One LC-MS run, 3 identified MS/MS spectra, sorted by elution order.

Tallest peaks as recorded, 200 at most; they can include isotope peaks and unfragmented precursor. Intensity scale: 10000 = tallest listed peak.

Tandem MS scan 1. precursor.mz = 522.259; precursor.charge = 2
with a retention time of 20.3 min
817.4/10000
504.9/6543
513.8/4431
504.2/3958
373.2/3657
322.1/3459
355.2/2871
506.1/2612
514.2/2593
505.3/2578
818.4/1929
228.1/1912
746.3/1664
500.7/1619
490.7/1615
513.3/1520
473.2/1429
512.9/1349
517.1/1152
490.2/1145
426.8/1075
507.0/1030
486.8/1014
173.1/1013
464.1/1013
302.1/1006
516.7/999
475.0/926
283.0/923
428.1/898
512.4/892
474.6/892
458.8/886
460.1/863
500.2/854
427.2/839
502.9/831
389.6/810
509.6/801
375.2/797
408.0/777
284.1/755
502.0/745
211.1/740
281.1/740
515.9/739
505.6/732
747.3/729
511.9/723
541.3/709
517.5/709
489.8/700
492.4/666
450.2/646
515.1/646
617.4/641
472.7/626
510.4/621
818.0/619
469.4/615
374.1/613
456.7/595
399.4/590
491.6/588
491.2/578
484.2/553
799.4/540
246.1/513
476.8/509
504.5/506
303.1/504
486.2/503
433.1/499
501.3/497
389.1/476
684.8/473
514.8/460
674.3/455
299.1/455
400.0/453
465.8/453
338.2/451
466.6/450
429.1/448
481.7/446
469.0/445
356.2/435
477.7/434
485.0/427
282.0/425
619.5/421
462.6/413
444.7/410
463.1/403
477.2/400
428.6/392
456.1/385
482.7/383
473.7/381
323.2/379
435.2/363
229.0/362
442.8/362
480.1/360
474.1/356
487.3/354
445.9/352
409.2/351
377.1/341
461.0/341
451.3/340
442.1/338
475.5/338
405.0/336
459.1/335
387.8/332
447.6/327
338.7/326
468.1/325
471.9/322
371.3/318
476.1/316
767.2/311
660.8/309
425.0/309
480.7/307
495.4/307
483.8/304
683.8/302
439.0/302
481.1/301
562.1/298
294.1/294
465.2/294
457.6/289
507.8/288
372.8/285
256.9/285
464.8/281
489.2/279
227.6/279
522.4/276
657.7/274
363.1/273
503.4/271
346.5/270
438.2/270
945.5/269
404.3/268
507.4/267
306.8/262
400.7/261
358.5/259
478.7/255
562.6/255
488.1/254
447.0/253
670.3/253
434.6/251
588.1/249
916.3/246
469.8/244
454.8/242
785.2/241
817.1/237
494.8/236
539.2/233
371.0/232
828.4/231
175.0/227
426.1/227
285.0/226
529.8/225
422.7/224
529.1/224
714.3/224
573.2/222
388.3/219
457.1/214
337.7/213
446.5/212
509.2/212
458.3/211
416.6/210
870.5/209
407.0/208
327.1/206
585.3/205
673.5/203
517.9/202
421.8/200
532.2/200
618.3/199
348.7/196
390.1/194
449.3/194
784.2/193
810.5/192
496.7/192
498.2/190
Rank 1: DLTENPAGAR - 90%
Modifications: none; Formula: C42H70N14O17; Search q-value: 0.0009
Peak annotations:
228.1 y2-H2O
246.1 y2
302.1 a3
513.3 p-H2O(2+)
670.3 b6

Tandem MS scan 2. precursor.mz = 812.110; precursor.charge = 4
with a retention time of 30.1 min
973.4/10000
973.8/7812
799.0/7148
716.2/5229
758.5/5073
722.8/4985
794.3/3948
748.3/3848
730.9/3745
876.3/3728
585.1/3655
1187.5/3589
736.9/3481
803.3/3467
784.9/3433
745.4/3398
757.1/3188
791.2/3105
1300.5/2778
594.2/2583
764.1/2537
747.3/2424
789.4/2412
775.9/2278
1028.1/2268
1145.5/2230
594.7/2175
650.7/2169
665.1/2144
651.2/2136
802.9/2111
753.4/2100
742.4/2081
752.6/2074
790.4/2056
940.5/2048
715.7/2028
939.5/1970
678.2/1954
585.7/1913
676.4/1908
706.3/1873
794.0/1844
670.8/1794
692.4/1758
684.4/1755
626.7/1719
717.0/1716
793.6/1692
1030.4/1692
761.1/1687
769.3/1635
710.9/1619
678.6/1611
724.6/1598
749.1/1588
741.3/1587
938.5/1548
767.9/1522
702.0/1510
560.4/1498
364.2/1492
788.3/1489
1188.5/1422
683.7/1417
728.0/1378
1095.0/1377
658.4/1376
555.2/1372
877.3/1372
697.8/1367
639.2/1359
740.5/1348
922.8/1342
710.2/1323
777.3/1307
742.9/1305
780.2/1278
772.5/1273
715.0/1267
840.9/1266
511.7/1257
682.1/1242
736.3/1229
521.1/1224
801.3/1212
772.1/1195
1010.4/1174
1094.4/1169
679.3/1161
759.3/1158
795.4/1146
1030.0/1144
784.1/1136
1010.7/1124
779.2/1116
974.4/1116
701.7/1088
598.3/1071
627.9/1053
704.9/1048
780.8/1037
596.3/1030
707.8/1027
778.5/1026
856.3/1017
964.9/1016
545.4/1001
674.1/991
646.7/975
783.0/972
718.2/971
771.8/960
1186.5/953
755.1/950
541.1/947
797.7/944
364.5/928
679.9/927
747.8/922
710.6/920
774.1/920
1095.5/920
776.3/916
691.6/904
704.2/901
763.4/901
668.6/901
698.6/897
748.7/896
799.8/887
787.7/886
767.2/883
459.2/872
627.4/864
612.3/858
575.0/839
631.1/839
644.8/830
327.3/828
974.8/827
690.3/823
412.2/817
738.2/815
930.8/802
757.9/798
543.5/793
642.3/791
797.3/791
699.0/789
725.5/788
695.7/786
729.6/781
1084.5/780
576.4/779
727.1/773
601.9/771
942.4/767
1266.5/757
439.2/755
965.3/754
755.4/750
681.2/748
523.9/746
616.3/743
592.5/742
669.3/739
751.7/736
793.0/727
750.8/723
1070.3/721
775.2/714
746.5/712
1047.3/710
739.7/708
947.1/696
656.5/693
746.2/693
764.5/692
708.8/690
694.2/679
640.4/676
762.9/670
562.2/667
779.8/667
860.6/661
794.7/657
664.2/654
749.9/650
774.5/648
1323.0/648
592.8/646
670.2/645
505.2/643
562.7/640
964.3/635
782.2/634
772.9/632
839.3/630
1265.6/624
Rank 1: QADVADQQTTELPAENGETENQSPASEEEK - 90%
Modifications: none; Formula: C130H205N37O60; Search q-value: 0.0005
Peak annotations:
692.4 y6
789.4 y7
839.3 b8-NH3
856.3 b8 or b16(2+)
876.3 y8
877.3 y8 iso1
973.4 y18(2+)
1030.0 y19(2+)
1094.4 y20(2+)
1187.5 b11
1188.5 b11 iso1
1300.5 b12

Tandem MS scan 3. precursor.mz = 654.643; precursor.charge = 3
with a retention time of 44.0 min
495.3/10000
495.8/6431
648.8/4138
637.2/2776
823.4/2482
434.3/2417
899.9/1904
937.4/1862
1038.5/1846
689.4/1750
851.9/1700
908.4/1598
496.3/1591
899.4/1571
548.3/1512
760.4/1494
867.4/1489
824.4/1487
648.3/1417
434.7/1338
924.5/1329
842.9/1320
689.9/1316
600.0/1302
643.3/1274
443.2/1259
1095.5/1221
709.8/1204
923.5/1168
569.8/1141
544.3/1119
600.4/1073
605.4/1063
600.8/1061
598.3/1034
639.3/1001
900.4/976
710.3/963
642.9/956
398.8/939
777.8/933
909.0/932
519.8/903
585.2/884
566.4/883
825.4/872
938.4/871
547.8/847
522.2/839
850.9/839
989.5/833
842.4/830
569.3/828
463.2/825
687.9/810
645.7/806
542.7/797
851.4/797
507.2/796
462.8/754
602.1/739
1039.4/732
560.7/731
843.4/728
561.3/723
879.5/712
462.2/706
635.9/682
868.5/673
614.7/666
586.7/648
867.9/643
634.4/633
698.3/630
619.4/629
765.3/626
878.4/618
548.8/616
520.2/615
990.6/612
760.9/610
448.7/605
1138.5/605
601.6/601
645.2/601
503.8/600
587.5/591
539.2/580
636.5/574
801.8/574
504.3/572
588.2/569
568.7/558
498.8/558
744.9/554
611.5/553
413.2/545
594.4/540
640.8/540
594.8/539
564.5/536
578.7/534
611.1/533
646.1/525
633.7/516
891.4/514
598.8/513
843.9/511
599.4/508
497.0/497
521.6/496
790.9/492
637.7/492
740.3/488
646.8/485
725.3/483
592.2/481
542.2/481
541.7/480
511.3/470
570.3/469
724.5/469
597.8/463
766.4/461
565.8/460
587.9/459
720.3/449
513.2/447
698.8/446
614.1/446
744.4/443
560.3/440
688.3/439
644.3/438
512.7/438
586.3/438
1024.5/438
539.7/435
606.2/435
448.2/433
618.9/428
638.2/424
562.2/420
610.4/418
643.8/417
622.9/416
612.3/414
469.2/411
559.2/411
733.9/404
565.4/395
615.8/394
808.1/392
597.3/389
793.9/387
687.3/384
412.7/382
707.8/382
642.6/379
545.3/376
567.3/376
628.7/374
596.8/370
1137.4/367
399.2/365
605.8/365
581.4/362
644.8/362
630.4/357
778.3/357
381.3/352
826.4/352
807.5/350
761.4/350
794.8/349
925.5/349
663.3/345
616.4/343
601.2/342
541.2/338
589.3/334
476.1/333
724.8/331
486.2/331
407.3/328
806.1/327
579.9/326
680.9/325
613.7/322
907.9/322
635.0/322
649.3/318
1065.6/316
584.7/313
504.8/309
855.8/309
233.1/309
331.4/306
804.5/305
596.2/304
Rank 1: YPIEHGIITNWDDMEK via the M+1 peak - 90%
Modifications: none; Formula: C88H129N21O28S
Peak annotations:
407.3 y3
519.8 y8(2+)
522.2 y4
569.8 b10(2+)
637.2 y5
777.8 b13(2+)
823.4 y6
824.4 y6 iso1
850.9 y14(2+)
908.4 b15(2+)
923.5 b8
937.4 y7
938.4 y7 iso1
1038.5 y8
1039.4 y8 iso1

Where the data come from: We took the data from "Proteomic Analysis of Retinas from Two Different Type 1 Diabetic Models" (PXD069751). Organism(s): Mus musculus. The study compares retinal proteomes of two mouse models of type 1 diabetic retinopathy, the genetic Ins2 Akita model and streptozotocin-induced diabetes, each against age-matched wild-type controls about 16 weeks after diabetes onset. The sample: material: retina. The sample was digested using trypsin. Spectra from Orbitrap Eclipse, fragmentation method CID. Fragment m/z values are accurate only to about 0.5.